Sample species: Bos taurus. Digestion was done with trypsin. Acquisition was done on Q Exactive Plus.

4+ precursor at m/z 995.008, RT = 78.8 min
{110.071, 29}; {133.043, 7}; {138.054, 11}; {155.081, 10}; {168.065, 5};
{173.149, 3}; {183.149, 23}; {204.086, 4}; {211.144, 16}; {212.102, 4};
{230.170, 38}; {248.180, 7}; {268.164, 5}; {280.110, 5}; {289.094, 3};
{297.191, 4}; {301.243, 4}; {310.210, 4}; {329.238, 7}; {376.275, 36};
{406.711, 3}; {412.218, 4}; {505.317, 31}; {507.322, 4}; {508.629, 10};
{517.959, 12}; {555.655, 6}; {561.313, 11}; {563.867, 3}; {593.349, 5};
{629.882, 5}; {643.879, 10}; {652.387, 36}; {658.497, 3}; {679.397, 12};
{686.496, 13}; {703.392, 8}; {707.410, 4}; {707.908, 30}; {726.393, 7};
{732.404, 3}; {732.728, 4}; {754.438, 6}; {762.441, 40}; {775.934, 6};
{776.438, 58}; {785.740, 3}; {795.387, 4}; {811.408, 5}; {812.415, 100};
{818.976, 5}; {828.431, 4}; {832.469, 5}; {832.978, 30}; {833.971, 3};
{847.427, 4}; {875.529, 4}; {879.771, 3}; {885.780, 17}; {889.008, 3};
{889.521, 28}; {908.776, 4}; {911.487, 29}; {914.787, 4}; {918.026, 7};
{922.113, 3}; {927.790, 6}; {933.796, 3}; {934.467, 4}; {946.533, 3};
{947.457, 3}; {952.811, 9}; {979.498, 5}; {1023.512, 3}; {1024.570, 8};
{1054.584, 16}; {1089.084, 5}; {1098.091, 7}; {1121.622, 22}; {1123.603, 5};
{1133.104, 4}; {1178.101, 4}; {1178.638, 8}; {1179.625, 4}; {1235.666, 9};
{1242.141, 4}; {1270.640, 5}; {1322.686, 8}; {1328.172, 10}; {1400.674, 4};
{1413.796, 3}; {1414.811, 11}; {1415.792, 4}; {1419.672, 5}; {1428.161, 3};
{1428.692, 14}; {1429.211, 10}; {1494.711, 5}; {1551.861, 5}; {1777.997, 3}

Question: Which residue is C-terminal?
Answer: Lysine (K).

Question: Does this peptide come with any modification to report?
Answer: Yes. Reportable: a TMT 6/10/11-plex tag on the N-terminus, a TMT 6/10/11-plex tag on K2, carbamidomethylation on C7, carbamidomethylation on C18, carbamidomethylation on C28 and a TMT 6/10/11-plex tag on K31.

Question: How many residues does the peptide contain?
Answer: It contains 31 residues.

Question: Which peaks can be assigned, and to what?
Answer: [(376.275, "y1 +K[+229.1629]"), (505.317, "y2 +E"), (652.387, "y3 +F"), (812.415, "y4 +C[+57.0215]"), (406.711, "y4(2+)"), (911.487, "y5 +V"), (1024.570, "y6 +L"), (1121.622, "y7 +P"), (561.313, "y7(2+)"), (1178.638, "y8 +G"), (1235.666, "y9 +G"), (1322.686, "y10 +S"), (329.238, "b1 +[+229.1629]-V"), (686.496, "b2 +K[+229.1629]"), (507.322, "b5(2+) +PTE"), (563.867, "b6(2+) +L"), (643.879, "b7(2+) +C[+57.0215]"), (679.397, "b8(2+) +A"), (1414.811, "b9 +G"), (707.908, "b9(2+)"), (1551.861, "b10 +H"), (776.438, "b10(2+)"), (517.959, "b10(3+)"), (832.978, "b11(2+) +L"), (555.655, "b11(3+)"), (889.521, "b12(2+) +I"), (593.349, "b12(3+)"), (918.026, "b13(2+) +G"), (946.533, "b14(2+) +G"), (1054.584, "b16(2+) +TD"), (703.392, "b16(3+)"), (1098.091, "b17(2+) +S"), (732.404, "b17(3+)"), (1178.101, "b18(2+) +C[+57.0215]"), (785.740, "b18(3+)"), (1242.141, "b19(2+) +Q"), (828.431, "b19(3+)"), (1270.640, "b20(2+) +G"), (847.427, "b20(3+)"), (1328.172, "b21(2+) +D"), (885.780, "b21(3+)"), (914.787, "b22(3+) +S"), (933.796, "b23(3+) +G"), (1428.692, "b24(2+) +G"), (952.811, "b24(3+)"), (795.387, "y4-NH3"), (1089.084, "b17-H2O(2+)"), (301.243, "a1"), (658.497, "a2"), (155.081, "internal-GP"), (183.149, "internal-PL-CO"), (211.144, "internal-PL"), (212.102, "internal-GGP"), (268.164, "internal-GPL"), (289.094, "internal-C[+57.0215]Q"), (310.210, "internal-PLV"), (110.071, "imm. H"), (133.043, "imm. C(cam)"), (230.170, "whole tag")]

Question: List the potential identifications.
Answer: [+229.1629]-VK[+229.1629]PTELC[+57.0215]AGHLIGGTDSC[+57.0215]QGDSGGPLVC[+57.0215]FEK[+229.1629] (confidence 99%)

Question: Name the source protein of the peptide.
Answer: Plasminogen (PLG, P06868), residues 741 to 771.

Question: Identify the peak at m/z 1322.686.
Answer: Peak at m/z 1322.686, assigned y10: the last 10 residues (SGGPLVCFEK), charge 1+.